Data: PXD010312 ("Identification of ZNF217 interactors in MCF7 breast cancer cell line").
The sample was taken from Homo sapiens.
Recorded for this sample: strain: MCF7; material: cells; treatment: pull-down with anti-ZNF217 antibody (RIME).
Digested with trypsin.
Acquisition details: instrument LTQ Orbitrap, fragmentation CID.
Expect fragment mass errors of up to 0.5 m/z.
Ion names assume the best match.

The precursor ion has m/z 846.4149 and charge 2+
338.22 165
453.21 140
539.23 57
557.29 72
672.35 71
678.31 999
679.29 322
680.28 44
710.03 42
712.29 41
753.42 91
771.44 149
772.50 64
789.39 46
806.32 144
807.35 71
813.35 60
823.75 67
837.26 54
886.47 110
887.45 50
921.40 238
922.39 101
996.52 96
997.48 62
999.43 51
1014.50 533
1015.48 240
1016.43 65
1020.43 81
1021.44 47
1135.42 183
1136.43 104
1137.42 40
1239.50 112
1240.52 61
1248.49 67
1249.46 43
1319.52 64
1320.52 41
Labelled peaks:
338.22 → y2 +YR
453.21 → y3 +N[Deamidated]
678.31 → y6 +PGA
806.32 → y7 +Q
921.40 → y8 +D
1020.43 → y9 +V
1135.42 → y10 +D
1248.49 → y11 +L
1319.52 → y12 +A
710.03 → y13++ +V
557.29 → b6
672.35 → b7 +D
771.44 → b8 +V
886.47 → b9 +D
1014.50 → b10 +Q
1239.50 → b13 +PGA
789.39 → y7-NH3
539.23 → b6-H2O
753.42 → b8-H2O
996.52 → b10-H2O
679.29 → y6 isotope
772.50 → b8 isotope
807.35 → y7 isotope
887.45 → b9 isotope
922.39 → y8 isotope
1015.48 → b10 isotope
1021.44 → y9 isotope
1136.43 → y10 isotope
1240.52 → b13 isotope
1249.46 → y11 isotope
1320.52 → y12 isotope
Call: SSVVALDVDQPGAN[Deamidated]YR
Estimated confidence: almost certain
Chemical formula: C72H114N20O27 | Cleavages seen: 10 of 15 | Taxon: Homo sapiens | Observed mass: 1690.815 Da | Stretches of unproven order: S1-V3, P11-A13, Y15-R16